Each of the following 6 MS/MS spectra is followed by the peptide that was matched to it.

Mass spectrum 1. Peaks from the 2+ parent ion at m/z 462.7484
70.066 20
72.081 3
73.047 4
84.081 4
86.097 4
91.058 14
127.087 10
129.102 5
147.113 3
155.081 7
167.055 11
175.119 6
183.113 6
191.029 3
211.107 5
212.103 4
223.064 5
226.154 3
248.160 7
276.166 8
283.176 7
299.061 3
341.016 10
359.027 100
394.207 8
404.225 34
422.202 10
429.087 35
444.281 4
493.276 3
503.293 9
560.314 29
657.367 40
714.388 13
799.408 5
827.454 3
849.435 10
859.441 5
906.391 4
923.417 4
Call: [-17.0265]-QVGPGVQTR
ID confidence: firm
Marked peaks: 70.07: immonium P, 72.08: immonium V, 175.12: y1, 183.11: a2, 211.11: b2, 212.10: int(GPG), 276.17: y2, 394.21: a5, 404.23: y3, 422.20: b5, 503.29: y4, 560.31: y5, 657.37: y6, 714.39: y7

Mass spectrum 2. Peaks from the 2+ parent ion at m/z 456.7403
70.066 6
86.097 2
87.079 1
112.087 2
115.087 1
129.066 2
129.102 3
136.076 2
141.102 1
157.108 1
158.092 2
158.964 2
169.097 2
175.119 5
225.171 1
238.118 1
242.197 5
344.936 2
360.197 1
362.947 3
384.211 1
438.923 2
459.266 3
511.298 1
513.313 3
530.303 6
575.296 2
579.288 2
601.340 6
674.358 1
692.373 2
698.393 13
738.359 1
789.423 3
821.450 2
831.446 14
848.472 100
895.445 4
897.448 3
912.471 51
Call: RIM[+15.9949]ASYR
ID confidence: good
Marked peaks: 86.10: immonium L/I, 112.09: immonium R-NH3, 136.08: immonium Y, 157.11: y1-H2O, 158.09: y1-NH3, 175.12: y1, 242.20: a2, 511.30: b5-CH4SO, 575.30: b5, 579.29: y5-CH4SO, 674.36: b6-CH4SO, 692.37: y6-CH4SO, 738.36: b6, 912.47: prec

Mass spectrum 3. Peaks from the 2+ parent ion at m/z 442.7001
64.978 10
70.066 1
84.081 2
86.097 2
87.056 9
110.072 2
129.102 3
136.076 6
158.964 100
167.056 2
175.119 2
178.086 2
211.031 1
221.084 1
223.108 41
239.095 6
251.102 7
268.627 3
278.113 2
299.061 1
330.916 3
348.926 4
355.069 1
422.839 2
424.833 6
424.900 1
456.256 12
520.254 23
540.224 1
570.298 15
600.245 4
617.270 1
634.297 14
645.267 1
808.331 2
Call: SYNPM[+15.9949]TR
ID confidence: firm
Marked peaks: 70.07: immonium P, 87.06: immonium N, 136.08: immonium Y, 175.12: y1, 223.11: a2, 251.10: b2, 456.26: y4-CH4SO, 520.25: y4, 570.30: y5-CH4SO, 617.27: y5-NH3, 634.30: y5

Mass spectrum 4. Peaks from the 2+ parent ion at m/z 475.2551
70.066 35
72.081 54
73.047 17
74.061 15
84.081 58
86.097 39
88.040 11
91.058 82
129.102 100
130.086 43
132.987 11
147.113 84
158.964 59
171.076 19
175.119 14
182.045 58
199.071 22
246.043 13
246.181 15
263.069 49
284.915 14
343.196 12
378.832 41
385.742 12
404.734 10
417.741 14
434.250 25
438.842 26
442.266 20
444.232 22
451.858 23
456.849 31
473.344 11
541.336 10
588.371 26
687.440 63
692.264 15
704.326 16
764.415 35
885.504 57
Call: DM[+15.9949]VDKVVK
ID confidence: firm
Marked peaks: 72.08: immonium V, 84.08: immonium K-NH3, 88.04: a1, 129.10: y1-H2O, 130.09: y1-NH3, 147.11: y1, 199.07: b2-CH4SO, 246.18: y2, 263.07: b2, 343.20: int(VDK), 385.74: y7-CH4SO++, 417.74: y7++, 442.27: int(VDKV), 473.34: y4, 588.37: y5, 687.44: y6, 704.33: b6

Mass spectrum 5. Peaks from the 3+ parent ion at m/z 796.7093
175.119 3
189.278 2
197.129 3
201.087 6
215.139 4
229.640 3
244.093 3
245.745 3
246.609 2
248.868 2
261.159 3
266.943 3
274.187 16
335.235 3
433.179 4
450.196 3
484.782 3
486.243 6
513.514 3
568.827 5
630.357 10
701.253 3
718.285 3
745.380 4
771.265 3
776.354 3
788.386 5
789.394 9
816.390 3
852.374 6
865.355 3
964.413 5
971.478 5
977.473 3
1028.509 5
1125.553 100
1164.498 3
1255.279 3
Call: NNDGAM[+15.9949]VFVAEVPGPEDQIDVR
ID confidence: firm
Marked peaks: 175.12: y1, 197.13: int(VP), 201.09: int(AE), 244.09: int(DQ), 274.19: y2, 486.24: y8++, 630.36: y5, 701.25: b7-NH3, 718.29: b7, 745.38: y6, 865.36: b8, 964.41: b9, 971.48: y8, 1028.51: y9, 1125.55: y10, 1164.50: b11

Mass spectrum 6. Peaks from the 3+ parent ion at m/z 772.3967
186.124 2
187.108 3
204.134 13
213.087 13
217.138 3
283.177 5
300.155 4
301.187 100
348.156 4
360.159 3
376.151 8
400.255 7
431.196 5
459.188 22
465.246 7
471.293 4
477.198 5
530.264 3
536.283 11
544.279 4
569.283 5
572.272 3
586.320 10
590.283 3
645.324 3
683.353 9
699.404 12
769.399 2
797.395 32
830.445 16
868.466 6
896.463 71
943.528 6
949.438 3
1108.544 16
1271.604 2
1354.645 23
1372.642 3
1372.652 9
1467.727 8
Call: DVIHAFNVPDYTLMLDAVPGK
ID confidence: firm
Marked peaks: 186.12: y2-H2O, 187.11: a2, 204.13: y2, 213.09: int(PD), 283.18: y3-H2O, 300.16: int(LDA), 301.19: y3, 360.16: int(MLD), 376.15: int(PDY), 400.26: y4, 431.20: int(MLDA), 465.25: b4, 471.29: y5, 477.20: int(PDYT), 536.28: b5, 586.32: y6, 590.28: int(PDYTL), 683.35: b6, 699.40: y7, 769.40: a7, 797.40: b7, 830.45: y8, 868.47: a8, 896.46: b8, 943.53: y9, 1108.54: b10, 1271.60: b11, 1354.65: b12-H2O, 1372.65: b12, 1467.73: b13-H2O

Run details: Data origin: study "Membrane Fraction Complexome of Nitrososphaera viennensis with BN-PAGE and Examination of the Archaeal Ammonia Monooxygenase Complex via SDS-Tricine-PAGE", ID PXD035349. The sample derives from Nitrososphaera viennensis EN76. The digest was prepared with trypsin. Instrument used: Q Exactive HF. Fragments with a clear isotope pattern were recalculated as singly charged ions.